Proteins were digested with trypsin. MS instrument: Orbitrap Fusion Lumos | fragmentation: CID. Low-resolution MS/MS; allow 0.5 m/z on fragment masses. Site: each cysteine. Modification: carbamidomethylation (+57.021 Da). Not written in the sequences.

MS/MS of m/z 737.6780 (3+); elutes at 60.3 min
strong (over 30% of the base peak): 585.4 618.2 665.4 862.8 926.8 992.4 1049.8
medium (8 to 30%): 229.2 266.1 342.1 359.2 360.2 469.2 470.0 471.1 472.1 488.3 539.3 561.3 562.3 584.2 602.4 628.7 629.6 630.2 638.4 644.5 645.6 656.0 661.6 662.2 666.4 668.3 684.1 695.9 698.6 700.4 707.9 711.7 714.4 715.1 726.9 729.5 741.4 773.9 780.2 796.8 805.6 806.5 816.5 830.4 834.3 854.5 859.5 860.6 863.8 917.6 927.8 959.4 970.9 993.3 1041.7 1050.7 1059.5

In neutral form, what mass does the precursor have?
2210.012 Da = 3 × (m/z − 1.00728).

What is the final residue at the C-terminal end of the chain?
It is arginine (R).

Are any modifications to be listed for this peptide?
No, nothing to report.

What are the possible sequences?
#1 IDMQNENMWLRDPVMYR (99%)

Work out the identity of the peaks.
b2+ = 229.2; b3-H2O+ = 342.1; b3+ = 360.2; y3+ = 469.2; b4+ = 488.3; b5-H2O+ = 584.2; b5+ = 602.4; y9++ or y14+++ = 618.2; b10++ = 638.4; y5+ = 665.4; y5+ isotope = 666.4; y10++ = 684.1; b6-NH3+ = 714.4; b12++ = 773.9; y6+ = 780.2; y12++ = 805.6; y13++ = 862.8; y14++ = 926.8; y15++ = 992.4; y16++ or y8+ = 1049.8

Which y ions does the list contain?
y3, y5, y6, y10, y12, y13, y14 and y15.

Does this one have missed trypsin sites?
1 skipped, after R11.